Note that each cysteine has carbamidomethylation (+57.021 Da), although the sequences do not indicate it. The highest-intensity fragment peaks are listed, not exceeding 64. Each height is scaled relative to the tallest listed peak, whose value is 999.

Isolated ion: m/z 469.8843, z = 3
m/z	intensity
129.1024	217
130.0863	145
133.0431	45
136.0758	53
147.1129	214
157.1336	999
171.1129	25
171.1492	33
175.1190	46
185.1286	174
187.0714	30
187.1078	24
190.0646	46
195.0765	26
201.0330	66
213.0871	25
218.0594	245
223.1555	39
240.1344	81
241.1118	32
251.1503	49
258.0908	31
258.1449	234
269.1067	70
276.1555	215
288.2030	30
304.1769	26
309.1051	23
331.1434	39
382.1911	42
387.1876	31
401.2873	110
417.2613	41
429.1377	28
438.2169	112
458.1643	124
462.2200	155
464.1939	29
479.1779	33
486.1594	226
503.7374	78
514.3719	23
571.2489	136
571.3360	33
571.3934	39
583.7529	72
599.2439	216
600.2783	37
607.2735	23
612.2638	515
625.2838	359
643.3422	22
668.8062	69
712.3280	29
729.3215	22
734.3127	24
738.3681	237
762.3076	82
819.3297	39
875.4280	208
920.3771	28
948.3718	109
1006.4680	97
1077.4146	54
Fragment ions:
| m/z | ion |
|---|---|
| 147.1129 | y1 +K |
| 276.1555 | y2 +E |
| 462.2200 | y4 +GE |
| 625.2838 | y5 +Y |
| 738.3681 | y6 +I |
| 875.4280 | y7 +H |
| 438.2169 | y7^2 |
| 1006.4680 | y8 +M |
| 503.7374 | y8^2 |
| 583.7529 | y9^2 +C |
| 612.2638 | y10^2 +G |
| 668.8062 | y11^2 +L |
| 185.1286 | b2 +AL |
| 129.1024 | y1-H2O |
| 130.0863 | y1-NH3 |
| 258.1449 | y2-H2O |
| 387.1876 | y3-H2O |
| 607.2735 | y5-H2O |
| 157.1336 | a2 |
| 171.1129 | int LG |
| 187.0714 | int GE |
| 190.0646 | int GC-CO |
| 218.0594 | int GC |
| 223.1555 | int HI-CO |
| 241.1118 | int MH-CO |
| 251.1503 | int HI |
| 269.1067 | int MH |
| 331.1434 | int LGC |
| 382.1911 | int MHI |
| 429.1377 | int CMH |
| 479.1779 | int YGEE |
| 486.1594 | int GCMH |
| 133.0431 | imm(C(cam)) |
| 136.0758 | imm(Y) |
Proposed peptide: ALGCMHIYGEEK
Probability: 99%
PTMs: only the fixed ones
Chemical formula: C60H94N16O19S2
Explained intensity: 76%
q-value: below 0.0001
Source protein: Phosphate acetyltransferase (pta, A0AA86DY27)
Organism: Sulfurospirillum multivorans
Stretches of unproven order: G9-E10

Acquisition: Organisms in this study: Sulfurospirillum multivorans and Sulfurospirillum cavolei NBRC 109482. Sample details: material: cells; extract: crude extract, short SDS gel cleanup. Proteins were proteolysed with trypsin. Setup: Orbitrap Fusion, HCD.